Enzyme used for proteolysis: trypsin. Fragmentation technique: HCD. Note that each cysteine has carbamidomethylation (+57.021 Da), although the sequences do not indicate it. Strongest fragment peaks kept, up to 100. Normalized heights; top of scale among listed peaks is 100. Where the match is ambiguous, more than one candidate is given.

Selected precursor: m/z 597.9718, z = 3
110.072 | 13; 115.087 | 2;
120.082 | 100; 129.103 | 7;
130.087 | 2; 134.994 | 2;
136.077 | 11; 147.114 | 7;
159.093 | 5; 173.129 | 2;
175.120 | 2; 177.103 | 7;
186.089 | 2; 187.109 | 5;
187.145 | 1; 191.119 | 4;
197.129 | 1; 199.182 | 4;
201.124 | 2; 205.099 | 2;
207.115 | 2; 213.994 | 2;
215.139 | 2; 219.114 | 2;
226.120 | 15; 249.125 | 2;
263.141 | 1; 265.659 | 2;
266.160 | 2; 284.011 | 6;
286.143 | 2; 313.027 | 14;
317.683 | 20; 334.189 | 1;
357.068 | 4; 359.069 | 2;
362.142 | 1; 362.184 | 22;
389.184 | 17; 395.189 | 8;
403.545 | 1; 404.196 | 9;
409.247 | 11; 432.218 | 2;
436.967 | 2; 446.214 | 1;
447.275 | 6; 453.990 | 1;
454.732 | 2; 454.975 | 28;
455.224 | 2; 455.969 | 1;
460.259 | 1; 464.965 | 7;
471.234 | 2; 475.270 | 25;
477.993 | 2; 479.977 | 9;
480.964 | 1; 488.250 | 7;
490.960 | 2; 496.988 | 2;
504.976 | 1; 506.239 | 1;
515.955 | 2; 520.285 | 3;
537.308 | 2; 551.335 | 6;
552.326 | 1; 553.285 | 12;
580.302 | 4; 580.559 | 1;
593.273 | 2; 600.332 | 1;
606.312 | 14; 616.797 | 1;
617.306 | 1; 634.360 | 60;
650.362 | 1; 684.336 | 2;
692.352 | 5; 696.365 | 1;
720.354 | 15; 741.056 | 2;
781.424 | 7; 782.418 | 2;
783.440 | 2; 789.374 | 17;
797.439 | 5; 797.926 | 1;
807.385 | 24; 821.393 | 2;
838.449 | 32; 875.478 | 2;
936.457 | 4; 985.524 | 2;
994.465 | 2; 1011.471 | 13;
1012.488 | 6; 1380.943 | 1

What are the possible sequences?
[Gln->pyro-Glu]-QIHLMNSFGFPQYVK
Match confidence: 99%
Lower-ranked matches: -

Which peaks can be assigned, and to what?
120.082 immonium F; 634.360 y5; 838.449 y7; 475.270 b4; 807.385 b7; 362.184 b3; 317.683 y5++; 389.184 int(PQY); 789.374 b7-H2O; 720.354 b6; 226.120 int(PQ); 606.312 b5; 110.072 immonium H; 1011.471 b9; 409.247 y3; 136.077 immonium Y; 404.196 b7++; 395.189 b7-H2O++; 781.424 y6; 129.103 y1-H2O; 488.250 int(PQYV); 177.103 int(FG-CO); 147.114 y1; 447.275 a4; 520.285 y4-NH3; 207.115 b2-H2O; 130.087 y1-NH3; 985.524 y8; 537.308 y4; 205.099 int(FG); 197.129 a2; 334.189 a3; 506.239 b9++; 263.141 int(YV)

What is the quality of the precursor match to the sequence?
A theoretical m/z of 597.9677 puts the error at +6.8 ppm.